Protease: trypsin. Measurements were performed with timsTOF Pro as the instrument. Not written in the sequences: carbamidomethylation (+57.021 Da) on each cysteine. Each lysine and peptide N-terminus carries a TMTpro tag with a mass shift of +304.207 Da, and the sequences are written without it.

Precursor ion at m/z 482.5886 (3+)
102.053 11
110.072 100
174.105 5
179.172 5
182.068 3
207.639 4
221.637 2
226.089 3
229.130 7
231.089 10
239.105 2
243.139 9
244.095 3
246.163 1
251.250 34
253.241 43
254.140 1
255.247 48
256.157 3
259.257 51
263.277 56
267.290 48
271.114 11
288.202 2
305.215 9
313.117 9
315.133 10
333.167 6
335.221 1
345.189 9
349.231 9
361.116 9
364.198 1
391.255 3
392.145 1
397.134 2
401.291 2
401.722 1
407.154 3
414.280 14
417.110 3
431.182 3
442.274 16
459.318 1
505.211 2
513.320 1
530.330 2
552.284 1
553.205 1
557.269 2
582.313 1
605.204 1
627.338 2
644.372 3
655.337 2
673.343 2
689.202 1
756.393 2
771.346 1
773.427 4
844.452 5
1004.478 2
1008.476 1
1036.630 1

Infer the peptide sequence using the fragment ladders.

Precursor at m/z 482.5886 and 3+, hence neutral mass 1444.744 Da.

Stepping through the y ions from the C-terminus, beginning from water plus a proton (19.018):
y2 288.202: +269.184 = possibly L/I + R
y3 401.291: +113.089 = L/I
y4 530.330: +129.039 = E
y5 644.372: +114.042 = N
y6 773.427: +129.055 = E
y7 844.452: +71.025 = A
y8 1004.478: +160.026 = C(+57.02)
Difference between MH+ and the last y ion: 441.27 = H with the terminal +304.21

Reading the b ions from the N-terminus, with a proton (1.007) as the start:
b1 442.274: +441.267 = H with the terminal +304.21
b3 673.343: +231.069 = possibly A + C(+57.02)

These steps get as far as HCAENEL<269.184>, leaving the gaps open. Any L could be I.

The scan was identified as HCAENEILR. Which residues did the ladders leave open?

LR accounts for the 269.184 gap (calc. 269.185).
Total: 1444.742 Da calculated, 1444.744 Da from the precursor.

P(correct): 0.99
What each peak is: 288.20 [y2+ +LR], 401.29 [y3+ +I], 530.33 [y4+ +E], 644.37 [y5+ +N], 773.43 [y6+ +E], 844.45 [y7+ +A], 1004.48 [y8+ +C], 442.27 [b1+ +H], 221.64 [b1++], 673.34 [b3+ +CA], 627.34 [y5-NH3+], 756.39 [y6-NH3+], 655.34 [b3-H2O+], 414.28 [a1+], 361.12 [internal CAE], 110.07 [imm. H], 305.22 [whole tag]